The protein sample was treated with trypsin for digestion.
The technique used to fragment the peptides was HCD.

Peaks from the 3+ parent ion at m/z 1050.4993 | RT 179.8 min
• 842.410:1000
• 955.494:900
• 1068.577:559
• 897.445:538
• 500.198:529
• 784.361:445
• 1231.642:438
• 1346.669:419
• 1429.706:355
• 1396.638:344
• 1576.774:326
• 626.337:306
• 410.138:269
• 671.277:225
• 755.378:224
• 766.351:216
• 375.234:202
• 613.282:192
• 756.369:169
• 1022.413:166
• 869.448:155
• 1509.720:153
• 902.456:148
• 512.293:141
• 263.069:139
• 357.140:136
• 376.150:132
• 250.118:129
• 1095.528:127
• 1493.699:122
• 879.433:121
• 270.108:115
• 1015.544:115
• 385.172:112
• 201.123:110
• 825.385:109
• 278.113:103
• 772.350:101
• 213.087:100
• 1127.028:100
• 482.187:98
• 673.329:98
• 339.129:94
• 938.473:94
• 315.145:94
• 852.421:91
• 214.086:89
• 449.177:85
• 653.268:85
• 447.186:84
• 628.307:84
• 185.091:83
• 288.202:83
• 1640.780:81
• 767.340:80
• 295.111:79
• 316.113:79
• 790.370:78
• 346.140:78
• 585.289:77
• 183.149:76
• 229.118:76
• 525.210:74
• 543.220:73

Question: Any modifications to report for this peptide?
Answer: Yes, the peptide bears oxidation on M16.

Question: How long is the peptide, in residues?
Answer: It contains 27 residues.

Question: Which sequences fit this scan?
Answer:
#1 LPDGSWQLPSAEDIFM[Oxidation]DYLLSENHSIR (confidence 98%)

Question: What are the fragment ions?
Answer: 183.149 is a2; 185.091 is internal PS; 201.123 is internal LS; 213.087 is internal PD; 229.118 is internal DI; 263.069 is internal M[Oxidation]D; 270.108 is internal PDG; 288.202 is y2; 295.111 is internal FM[Oxidation]; 315.145 is internal WQ; 316.113 is internal AED; 357.140 is internal PDGS; 375.234 is y3; 385.172 is internal PSAE; 410.138 is internal FM[Oxidation]D; 500.198 is internal PSAED; 512.293 is y4; 543.220 is internal PDGSW; 613.282 is internal PSAEDI; 626.337 is y5; 671.277 is internal PDGSWQ; 755.378 is y6; 756.369 is a7; 766.351 is b7-H2O; 767.340 is b7-NH3; 784.361 is b7; 825.385 is y7-NH3; 842.410 is y7; 869.448 is a8; 879.433 is b8-H2O; 897.445 is b8; 938.473 is y8-NH3; 955.494 is y8; 1068.577 is y9; 1127.028 is y19++; 1231.642 is y10; 1346.669 is y11; 1396.638 is b13; 1429.706 is y12-CH4SO; 1493.699 is y12; 1509.720 is b14; 1576.774 is y13-CH4SO; 1640.780 is y13